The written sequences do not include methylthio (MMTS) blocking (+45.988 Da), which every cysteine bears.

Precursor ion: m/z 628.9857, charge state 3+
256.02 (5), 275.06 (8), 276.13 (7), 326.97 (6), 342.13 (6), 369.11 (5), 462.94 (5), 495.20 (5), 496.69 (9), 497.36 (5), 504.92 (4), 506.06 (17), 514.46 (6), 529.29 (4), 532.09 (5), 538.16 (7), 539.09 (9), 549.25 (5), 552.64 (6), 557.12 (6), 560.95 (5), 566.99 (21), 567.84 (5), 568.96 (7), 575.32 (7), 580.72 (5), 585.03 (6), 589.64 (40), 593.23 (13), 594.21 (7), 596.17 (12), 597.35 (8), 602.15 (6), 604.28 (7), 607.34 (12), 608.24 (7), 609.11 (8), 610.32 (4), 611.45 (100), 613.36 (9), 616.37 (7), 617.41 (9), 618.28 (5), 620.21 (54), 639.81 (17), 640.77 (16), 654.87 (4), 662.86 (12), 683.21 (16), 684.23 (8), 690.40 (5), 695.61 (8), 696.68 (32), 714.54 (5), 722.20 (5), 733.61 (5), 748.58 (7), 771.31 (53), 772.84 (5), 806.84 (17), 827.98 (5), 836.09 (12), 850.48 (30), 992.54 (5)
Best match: DASACITGKPIVSGGIHGR - 99%
Chemical formula: C78H133N25O25S2; Calculated monoisotopic mass: 1883.9346 Da; Intensity explained: 37%; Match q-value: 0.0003; Species: Caenorhabditis elegans; Precursor neutral mass: 1883.935 Da; Order not fixed by the main ion series: D1-A2, G8-K9, P10-V12, G15-I16, H17-R19
Fragment annotation: y3 = 369.11, y5 = 539.09, y6 = 596.17, y7 = 683.21, y10 = 992.54, y10++ = 496.69, y12++ = 589.64, y13++ = 639.81, y14++ = 696.68, y15++ = 771.31, y16++ = 806.84, y17+++ = 566.99, b6 = 607.34, b3-H2O = 256.02, b4-H2O = 326.97, b12-NH3++ or b12-H2O++ = 593.23, y7 13C = 684.23

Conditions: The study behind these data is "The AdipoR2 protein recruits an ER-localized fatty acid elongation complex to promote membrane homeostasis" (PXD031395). Organisms in this study: Caenorhabditis elegans and Homo sapiens. Sample conditions: material: whole worms; extract: anti-HA immunoprecipitate; method: Orbitrap Fusion, CID ion trap. Digestion of the proteins employed trypsin. Fragmented by CID. Low-resolution MS/MS; allow 0.5 m/z on fragment masses.